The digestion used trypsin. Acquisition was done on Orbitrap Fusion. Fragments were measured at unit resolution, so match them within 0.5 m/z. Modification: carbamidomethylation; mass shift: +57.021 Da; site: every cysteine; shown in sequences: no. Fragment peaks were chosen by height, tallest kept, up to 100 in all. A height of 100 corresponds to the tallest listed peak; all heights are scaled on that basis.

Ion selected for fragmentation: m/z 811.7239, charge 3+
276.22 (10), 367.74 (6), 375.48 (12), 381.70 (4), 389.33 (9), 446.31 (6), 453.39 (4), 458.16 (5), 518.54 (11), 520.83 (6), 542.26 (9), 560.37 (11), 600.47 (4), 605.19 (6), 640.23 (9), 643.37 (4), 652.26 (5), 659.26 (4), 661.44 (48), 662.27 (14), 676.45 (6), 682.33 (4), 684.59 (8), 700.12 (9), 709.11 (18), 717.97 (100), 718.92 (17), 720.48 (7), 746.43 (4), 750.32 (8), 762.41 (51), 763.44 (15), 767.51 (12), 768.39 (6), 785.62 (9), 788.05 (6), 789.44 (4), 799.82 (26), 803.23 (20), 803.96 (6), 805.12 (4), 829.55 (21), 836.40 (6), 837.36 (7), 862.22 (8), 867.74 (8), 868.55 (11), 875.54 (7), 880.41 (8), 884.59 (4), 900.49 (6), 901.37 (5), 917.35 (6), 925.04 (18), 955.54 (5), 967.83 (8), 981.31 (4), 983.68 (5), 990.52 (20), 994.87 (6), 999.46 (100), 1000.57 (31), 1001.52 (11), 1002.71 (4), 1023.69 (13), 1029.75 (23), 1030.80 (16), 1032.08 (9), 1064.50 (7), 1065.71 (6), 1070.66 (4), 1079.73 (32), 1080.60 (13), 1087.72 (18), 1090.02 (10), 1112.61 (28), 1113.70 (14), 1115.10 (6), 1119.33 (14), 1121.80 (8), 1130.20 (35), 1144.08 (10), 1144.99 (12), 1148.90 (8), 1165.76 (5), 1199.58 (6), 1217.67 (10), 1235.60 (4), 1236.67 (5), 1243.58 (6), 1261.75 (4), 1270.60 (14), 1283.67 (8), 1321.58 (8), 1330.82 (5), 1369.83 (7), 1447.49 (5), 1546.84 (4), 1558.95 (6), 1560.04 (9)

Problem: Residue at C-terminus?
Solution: Arginine, R.

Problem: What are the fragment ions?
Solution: 276.22 -> y2, 389.33 -> y3, 762.41 -> y6, 381.70 -> y6 2+, 875.54 -> y7, 990.52 -> y8, 560.37 -> y9 2+, 1321.58 -> y11, 661.44 -> y11 2+, 717.97 -> y12 2+, 767.51 -> y13 2+, 803.23 -> y14 2+, 1032.08 -> y18 2+, 829.55 -> b8, 900.49 -> b9, 999.46 -> b10, 1112.61 -> b11, 1199.58 -> b12, 600.47 -> b12 2+, 836.40 -> b16 2+, 1079.73 -> b20 2+, 1130.20 -> b21 2+, 1144.08 -> y20-H2O 2+, 682.33 -> b7-H2O, 1070.66 -> b20-H2O 2+, 763.44 -> y6 isotope, 1000.57 -> b10 isotope, 1113.70 -> b11 isotope

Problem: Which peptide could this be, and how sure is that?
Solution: GAEIESLEAVISDEDIDEEITR - 99%

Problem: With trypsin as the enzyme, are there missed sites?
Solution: No missed cleavages.

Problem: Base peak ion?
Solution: The annotation at m/z 999.46 is b10, which stands for the first 10 residues (GAEIESLEAV), charge 1+.